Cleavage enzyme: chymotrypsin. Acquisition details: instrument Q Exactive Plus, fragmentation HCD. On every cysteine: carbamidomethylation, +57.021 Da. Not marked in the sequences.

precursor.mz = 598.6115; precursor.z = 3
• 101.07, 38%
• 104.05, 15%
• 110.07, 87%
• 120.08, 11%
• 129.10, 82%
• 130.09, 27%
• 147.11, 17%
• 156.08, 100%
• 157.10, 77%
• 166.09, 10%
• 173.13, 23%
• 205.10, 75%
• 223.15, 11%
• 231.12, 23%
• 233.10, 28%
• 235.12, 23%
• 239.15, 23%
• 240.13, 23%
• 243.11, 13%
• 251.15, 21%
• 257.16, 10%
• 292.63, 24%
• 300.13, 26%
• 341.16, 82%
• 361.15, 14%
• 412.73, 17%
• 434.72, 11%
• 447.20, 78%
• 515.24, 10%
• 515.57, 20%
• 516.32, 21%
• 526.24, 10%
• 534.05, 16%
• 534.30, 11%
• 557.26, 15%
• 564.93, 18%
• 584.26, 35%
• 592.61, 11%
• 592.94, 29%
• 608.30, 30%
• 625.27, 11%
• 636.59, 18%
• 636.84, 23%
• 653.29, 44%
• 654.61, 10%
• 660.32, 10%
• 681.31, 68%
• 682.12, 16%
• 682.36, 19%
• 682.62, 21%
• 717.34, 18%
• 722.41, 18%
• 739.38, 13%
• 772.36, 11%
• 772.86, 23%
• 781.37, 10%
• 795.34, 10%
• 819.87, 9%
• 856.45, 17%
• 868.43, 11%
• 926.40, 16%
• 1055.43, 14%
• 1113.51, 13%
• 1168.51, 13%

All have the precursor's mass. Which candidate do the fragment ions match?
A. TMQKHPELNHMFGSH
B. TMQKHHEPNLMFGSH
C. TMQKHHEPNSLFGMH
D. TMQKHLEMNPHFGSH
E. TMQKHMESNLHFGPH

Chosen: D (TMQKHLEMNPHFGSH). In terms of matched b and y ions, the counts are 11 for A, 11 for B, 8 for C, 23 for D and 8 for E.

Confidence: 99%
Annotated peaks:
156.08: y1
243.11: y2
300.13: y3
447.20: y4
584.26: y5
292.63: y5^2
681.31: y6
341.16: y6^2
795.34: y7
926.40: y8
1055.43: y9
1168.51: y10
653.29: y11^2
717.34: y12^2
781.37: y13^2
564.93: y14^3
233.10: b2
361.15: b3
739.38: b6
868.43: b7
434.72: b7^2
1113.51: b9
557.26: b9^2
819.87: b14^2
772.36: y13-H2O^2
772.86: y13-NH3^2
608.30: b5-H2O
205.10: a2
592.61: prec-H2O^3
592.94: prec-NH3^3
223.15: HL-CO internal
235.12: PH internal
251.15: HL internal
257.16: QK internal
526.24: PHFGS internal
101.07: imm. Q
104.05: imm. M
110.07: imm. H
120.08: imm. F